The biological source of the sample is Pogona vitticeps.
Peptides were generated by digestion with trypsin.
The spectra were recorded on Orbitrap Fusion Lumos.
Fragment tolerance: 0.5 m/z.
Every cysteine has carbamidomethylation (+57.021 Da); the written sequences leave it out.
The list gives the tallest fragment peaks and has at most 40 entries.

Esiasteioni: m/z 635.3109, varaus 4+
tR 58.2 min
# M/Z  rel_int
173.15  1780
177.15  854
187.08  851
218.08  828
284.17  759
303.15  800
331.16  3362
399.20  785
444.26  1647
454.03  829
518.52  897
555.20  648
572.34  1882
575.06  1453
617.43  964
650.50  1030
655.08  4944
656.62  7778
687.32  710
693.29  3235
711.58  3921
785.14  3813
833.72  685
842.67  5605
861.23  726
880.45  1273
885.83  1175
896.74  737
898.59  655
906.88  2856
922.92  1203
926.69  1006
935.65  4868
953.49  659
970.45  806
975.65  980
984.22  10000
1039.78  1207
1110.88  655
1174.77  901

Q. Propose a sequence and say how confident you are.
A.
* CGIIQPGEDFLCLEGKEFNRR, 99%

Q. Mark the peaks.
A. 454.03 = y7++; 518.52 = y8++; 575.06 = y9++; 655.08 = y10++; 711.58 = y11++; 785.14 = y12++; 842.67 = y13++; 906.88 = y14++; 935.65 = y15++; 984.22 = y16++; 656.62 = y16+++; 218.08 = b2+; 444.26 = b4+; 572.34 = b5+; 970.45 = b9+; 926.69 = y15-H2O++; 555.20 = b5-NH3+; 953.49 = b9-NH3+; 303.15 = a3+; 331.16 = b3+ or y2+

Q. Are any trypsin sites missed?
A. 2 left uncut: after K16 and R20.